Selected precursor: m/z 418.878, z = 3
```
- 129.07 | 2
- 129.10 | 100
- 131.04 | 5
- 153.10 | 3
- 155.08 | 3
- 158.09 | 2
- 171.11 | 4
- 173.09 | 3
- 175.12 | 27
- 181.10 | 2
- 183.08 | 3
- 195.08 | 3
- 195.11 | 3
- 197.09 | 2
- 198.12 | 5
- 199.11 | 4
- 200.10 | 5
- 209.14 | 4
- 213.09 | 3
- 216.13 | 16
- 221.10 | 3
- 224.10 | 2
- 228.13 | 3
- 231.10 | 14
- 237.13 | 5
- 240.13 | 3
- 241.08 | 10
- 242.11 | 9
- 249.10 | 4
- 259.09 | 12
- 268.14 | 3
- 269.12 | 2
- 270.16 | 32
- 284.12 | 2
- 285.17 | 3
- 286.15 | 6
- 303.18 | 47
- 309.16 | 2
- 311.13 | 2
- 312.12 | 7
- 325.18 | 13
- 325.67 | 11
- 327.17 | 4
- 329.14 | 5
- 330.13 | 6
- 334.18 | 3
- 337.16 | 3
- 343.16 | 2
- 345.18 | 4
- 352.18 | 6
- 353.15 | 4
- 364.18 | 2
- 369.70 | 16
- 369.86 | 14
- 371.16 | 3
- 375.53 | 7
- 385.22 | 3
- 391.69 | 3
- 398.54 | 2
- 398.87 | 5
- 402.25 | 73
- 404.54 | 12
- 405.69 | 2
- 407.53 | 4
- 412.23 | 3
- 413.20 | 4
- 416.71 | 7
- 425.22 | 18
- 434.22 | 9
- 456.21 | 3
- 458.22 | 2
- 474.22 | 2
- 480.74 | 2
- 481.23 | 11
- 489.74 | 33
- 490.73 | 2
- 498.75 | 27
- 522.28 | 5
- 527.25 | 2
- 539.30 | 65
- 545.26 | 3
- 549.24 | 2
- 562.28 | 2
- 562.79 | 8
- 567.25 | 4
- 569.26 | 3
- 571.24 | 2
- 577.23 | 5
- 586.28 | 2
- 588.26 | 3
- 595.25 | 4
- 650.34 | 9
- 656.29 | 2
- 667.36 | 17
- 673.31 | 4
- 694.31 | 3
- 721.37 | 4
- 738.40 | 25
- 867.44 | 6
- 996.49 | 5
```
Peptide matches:
1. (+43.01)-SKEEAQHVQR, confident, 99%
Elemental formula: C50H83N19O19 | Theoretical neutral mass: 1253.6113 Da | Intensity explained: 64% | Bonds covered: 9 of 9 | Protein: Complement component C1q receptor (CD93, Q9NPY3) | Position in protein: 65-74 | Neutral mass: 1253.612 Da
Fragment matches:
y(1) +R 175.12
y(2) +Q 303.18
y(3) +V 402.25
y(4) +H 539.30
y(4) 2+ 270.16
y(5) +Q 667.36
y(5) 2+ 334.18
y(6) +A 738.40
y(6) 2+ 369.70
y(7) +E 867.44
y(7) 2+ 434.22
y(8) +E 996.49
y(8) 2+ 498.75
y(9) 2+ +K 562.79
y(9) 3+ 375.53
b(1) +(+43.01)-S 131.04
b(5) 588.26
y(1)-NH3 158.09
y(2)-H2O 285.17
y(2)-NH3 286.15
y(3)-NH3 385.22
y(4)-NH3 522.28
y(5)-NH3 650.34
y(5)-NH3 2+ 325.67
y(6)-NH3 721.37
y(7)-H2O 2+ 425.22
y(8)-H2O 2+ 489.74
b(2)-NH3 242.11
b(3)-NH3 371.16
b(5)-NH3 571.24
precursor-NH3 3+ 413.20
int AQ 200.10
int HV-CO 209.14
int VQ 228.13
int EE-CO 231.10
int HV 237.13
int EE-H2O 241.08
int EE 259.09
int EAQ-H2O 311.13
int EEA-H2O 312.12
int EAQ 329.14
int EEA 330.13
int AQH 337.16
int KEEA 458.22

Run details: Species of origin: Homo sapiens. Sample conditions: clinical group: histologically normal; time: adult; material: monocytes; extract: basic reversed-phase peptide fractionation; method: basic reversed-phase fractionation, LTQ Orbitrap Elite; fraction: 17. enzyme=trypsin. Acquired with HCD fragmentation.